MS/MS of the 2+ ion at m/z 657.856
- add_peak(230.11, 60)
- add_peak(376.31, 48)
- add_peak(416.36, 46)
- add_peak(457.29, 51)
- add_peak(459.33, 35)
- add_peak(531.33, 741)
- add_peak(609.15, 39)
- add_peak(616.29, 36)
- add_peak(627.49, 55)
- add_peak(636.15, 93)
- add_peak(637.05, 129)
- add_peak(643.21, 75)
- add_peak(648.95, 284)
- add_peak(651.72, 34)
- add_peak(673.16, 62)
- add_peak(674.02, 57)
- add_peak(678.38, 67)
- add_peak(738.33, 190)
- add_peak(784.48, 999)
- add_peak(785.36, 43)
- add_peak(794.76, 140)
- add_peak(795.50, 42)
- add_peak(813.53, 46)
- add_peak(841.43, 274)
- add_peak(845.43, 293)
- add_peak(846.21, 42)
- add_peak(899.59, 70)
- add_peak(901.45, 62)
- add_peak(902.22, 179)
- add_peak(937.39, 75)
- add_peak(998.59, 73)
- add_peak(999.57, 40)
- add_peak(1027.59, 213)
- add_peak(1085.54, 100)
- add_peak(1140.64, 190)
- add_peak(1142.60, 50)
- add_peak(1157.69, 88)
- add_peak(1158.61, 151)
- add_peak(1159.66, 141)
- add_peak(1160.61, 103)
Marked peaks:
| m/z | ion |
|---|---|
| 784.48 | y5 |
| 899.59 | y6 +D |
| 998.59 | y7 +V |
| 416.36 | b2 +(tmt)-SV |
| 531.33 | b3 +D |
| 678.38 | b4 +F |
| 841.43 | b5 +Y |
| 1027.59 | b6 +W |
| 1140.64 | b7 +L |
| 457.29 | y3-17 |
| 813.53 | a5 |
| 648.95 | parent-18(2+) |
| 785.36 | y5+i |
Likeliest peptide: (tmt)-SVDFYWLR
Estimated probability: 99%
Molecular formula: C61[13C]4H92N13[15N]O15
Calculated mass: 1313.6971 Da
Share of listed intensity explained: 56%
Bonds covered: 7 of 7
Source protein: Large ribosomal subunit protein mL65 (Mrps30, Q9D0G0)
Residues the ladder does not order: none

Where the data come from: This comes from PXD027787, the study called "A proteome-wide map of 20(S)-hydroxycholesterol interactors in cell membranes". Sample species: Mus musculus. Recorded for this sample: strain: NIH3T3; material: cell lysate; extract: biotinylated 20(S)-hydroxycholesterol probe pulldown; method: TMT6plex labelling, real-time search. Proteolysis was carried out with trypsin. The method of fragmentation was CID. Expect fragment mass errors of up to 0.5 m/z.